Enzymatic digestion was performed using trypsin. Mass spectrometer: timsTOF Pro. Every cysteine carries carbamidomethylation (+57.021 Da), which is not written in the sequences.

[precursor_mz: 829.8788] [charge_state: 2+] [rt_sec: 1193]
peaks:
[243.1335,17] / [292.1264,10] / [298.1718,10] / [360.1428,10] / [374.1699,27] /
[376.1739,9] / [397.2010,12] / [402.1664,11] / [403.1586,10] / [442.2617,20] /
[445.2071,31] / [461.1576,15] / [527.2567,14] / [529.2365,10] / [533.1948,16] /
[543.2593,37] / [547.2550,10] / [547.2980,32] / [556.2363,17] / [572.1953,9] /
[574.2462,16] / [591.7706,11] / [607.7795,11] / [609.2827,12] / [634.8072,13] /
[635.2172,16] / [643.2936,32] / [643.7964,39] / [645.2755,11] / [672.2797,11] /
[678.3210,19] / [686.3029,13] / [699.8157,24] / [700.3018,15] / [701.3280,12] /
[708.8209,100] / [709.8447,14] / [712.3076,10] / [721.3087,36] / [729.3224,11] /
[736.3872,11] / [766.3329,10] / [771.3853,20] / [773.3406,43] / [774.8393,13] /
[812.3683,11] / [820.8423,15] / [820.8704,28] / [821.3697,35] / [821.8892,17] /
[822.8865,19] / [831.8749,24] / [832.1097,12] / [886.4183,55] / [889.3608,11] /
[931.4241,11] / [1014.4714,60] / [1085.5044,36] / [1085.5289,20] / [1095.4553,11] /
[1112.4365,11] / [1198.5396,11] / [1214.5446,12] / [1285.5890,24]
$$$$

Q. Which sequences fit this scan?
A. LEMAEAQDSHTEVAK [confident]

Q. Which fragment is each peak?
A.
mz,ion
243.1335,b2
374.1699,b3
403.1586,int MAEA
445.2071,b4
543.2593,y10^2
547.2980,y5
556.2363,b5-H2O
574.2462,b5
607.7795,y11^2
643.2936,y12^2
643.7964,y12^2 iso1
645.2755,b6
699.8157,y13-H2O^2
700.3018,y13-NH3^2
708.8209,y13^2
712.3076,b13-H2O^2
721.3087,b13^2
771.3853,y7
773.3406,b7
820.8704,precursor-H2O^2
821.3697,precursor-NH3^2
886.4183,y8
1014.4714,y9
1085.5044,y10
1214.5446,y11
1285.5890,y12

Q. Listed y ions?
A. y5, y7, y8, y9, y10, y11, y12 and y13.

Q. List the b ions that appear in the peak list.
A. b2, b3, b4, b5, b6, b7 and b13.